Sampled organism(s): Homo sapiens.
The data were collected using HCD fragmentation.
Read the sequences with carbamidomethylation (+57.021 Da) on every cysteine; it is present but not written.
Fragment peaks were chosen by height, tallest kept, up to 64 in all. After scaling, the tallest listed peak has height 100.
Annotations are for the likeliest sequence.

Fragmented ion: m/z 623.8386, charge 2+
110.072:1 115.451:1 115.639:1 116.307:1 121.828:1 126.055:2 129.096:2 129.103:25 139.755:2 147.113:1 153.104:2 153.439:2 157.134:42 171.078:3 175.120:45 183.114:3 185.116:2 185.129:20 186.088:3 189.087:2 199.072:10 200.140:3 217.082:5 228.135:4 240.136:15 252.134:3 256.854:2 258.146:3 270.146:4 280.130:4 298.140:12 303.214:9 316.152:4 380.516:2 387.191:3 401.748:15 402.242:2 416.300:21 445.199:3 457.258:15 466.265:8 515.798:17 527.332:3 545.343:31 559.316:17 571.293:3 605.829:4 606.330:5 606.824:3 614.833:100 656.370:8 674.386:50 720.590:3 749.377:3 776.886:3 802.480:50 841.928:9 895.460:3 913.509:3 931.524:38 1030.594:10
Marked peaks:
175.12  y1
303.21  y2
416.30  y3
545.34  y4
674.39  y5
802.48  y6
401.75  y6^2
931.52  y7
466.27  y7^2
1030.59  y8
515.80  y8^2
559.32  y9^2
217.08  b2
316.15  b3
445.20  b4
527.33  y4-H2O
656.37  y5-H2O
913.51  y7-H2O
457.26  y7-H2O^2
199.07  b2-H2O
298.14  b3-H2O
189.09  a2
614.83  parent-H2O^2
240.14  internal EK-H2O
258.15  internal EK
387.19  internal EKE
Rank 1: ESVEKEELKR
Probability correct: 99%
Other candidates: none
Modified residues: none
Formula: C52H91N15O20
Monoisotopic mass: 1245.6565 Da
Explained intensity: 74%
Backbone bonds with an ion: 9 of 9
Neutral mass: 1245.663 Da